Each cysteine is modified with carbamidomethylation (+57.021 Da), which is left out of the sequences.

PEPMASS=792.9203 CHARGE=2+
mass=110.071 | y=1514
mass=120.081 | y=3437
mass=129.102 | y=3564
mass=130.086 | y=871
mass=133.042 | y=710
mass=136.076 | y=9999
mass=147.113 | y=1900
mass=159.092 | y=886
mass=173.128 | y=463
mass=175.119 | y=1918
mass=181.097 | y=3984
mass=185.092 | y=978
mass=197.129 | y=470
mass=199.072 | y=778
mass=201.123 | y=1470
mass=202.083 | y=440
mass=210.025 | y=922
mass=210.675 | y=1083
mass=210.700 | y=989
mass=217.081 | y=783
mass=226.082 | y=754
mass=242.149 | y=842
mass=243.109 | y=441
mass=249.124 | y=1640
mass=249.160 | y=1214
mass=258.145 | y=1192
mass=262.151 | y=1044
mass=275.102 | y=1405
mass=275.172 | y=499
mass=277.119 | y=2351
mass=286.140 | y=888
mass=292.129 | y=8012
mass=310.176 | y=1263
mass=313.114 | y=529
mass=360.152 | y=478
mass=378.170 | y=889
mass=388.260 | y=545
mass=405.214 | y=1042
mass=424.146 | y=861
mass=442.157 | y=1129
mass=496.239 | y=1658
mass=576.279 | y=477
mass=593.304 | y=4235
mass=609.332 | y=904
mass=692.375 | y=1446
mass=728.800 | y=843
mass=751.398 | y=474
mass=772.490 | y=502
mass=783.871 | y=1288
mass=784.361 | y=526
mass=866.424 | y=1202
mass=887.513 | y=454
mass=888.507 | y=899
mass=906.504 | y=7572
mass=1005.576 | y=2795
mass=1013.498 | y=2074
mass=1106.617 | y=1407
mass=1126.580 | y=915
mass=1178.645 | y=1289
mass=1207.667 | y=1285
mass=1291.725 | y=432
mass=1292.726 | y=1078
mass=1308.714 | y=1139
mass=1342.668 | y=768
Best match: FETTTVITVPTGYR (confidence 0.99)
Modifications: none
Elemental formula: C72H113N17O23
Mass error: +4.1 ppm
Matched intensity: 44%
Bonds covered: 8 of 13
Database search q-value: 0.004
Source protein: Complement C1r subcomponent (C1R, P00736)
Taxon: Homo sapiens
Termini: one end was not made by the enzyme
Order taken from the database: F1-E2, I7-T8, P10-Y13
Fragment annotation:
mass=110.071 | y=1514 | ion=unknown
mass=120.081 | y=3437 | ion=imm(F)
mass=129.102 | y=3564 | ion=unknown
mass=130.086 | y=871 | ion=unknown
mass=133.042 | y=710 | ion=unknown
mass=136.076 | y=9999 | ion=imm(Y)
mass=147.113 | y=1900 | ion=unknown
mass=159.092 | y=886 | ion=unknown
mass=173.128 | y=463 | ion=TV-CO internal
mass=175.119 | y=1918 | ion=y1
mass=181.097 | y=3984 | ion=unknown
mass=185.092 | y=978 | ion=unknown
mass=197.129 | y=470 | ion=VP internal
mass=199.072 | y=778 | ion=unknown
mass=201.123 | y=1470 | ion=TV internal
mass=202.083 | y=440 | ion=unknown
mass=210.025 | y=922 | ion=unknown
mass=210.675 | y=1083 | ion=unknown
mass=210.700 | y=989 | ion=unknown
mass=217.081 | y=783 | ion=unknown
mass=226.082 | y=754 | ion=unknown
mass=242.149 | y=842 | ion=unknown
mass=243.109 | y=441 | ion=unknown
mass=249.124 | y=1640 | ion=a2
mass=249.160 | y=1214 | ion=unknown
mass=258.145 | y=1192 | ion=unknown
mass=262.151 | y=1044 | ion=unknown
mass=275.102 | y=1405 | ion=unknown
mass=275.172 | y=499 | ion=unknown
mass=277.119 | y=2351 | ion=b2
mass=286.140 | y=888 | ion=unknown
mass=292.129 | y=8012 | ion=unknown
mass=310.176 | y=1263 | ion=unknown
mass=313.114 | y=529 | ion=unknown
mass=360.152 | y=478 | ion=b3-H2O
mass=378.170 | y=889 | ion=b3
mass=388.260 | y=545 | ion=unknown
mass=405.214 | y=1042 | ion=unknown
mass=424.146 | y=861 | ion=unknown
mass=442.157 | y=1129 | ion=unknown
mass=496.239 | y=1658 | ion=unknown
mass=576.279 | y=477 | ion=y5-NH3
mass=593.304 | y=4235 | ion=y5
mass=609.332 | y=904 | ion=unknown
mass=692.375 | y=1446 | ion=y6
mass=728.800 | y=843 | ion=unknown
mass=751.398 | y=474 | ion=unknown
mass=772.490 | y=502 | ion=unknown
mass=783.871 | y=1288 | ion=unknown
mass=784.361 | y=526 | ion=unknown
mass=866.424 | y=1202 | ion=unknown
mass=887.513 | y=454 | ion=unknown
mass=888.507 | y=899 | ion=unknown
mass=906.504 | y=7572 | ion=y8
mass=1005.576 | y=2795 | ion=y9
mass=1013.498 | y=2074 | ion=unknown
mass=1106.617 | y=1407 | ion=y10
mass=1126.580 | y=915 | ion=unknown
mass=1178.645 | y=1289 | ion=unknown
mass=1207.667 | y=1285 | ion=y11
mass=1291.725 | y=432 | ion=unknown
mass=1292.726 | y=1078 | ion=unknown
mass=1308.714 | y=1139 | ion=y12
mass=1342.668 | y=768 | ion=unknown

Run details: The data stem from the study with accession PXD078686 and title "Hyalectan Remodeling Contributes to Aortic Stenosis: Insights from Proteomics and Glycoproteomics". Taxonomy: Homo sapiens. Sample details: material: aortic valve leaflet; extract: 4 M guanidine hydrochloride extract (core matrisome), deglycosylated. The proteins were cleaved with trypsin. Fragmentation was carried out by HCD, with Q Exactive HF as the instrument.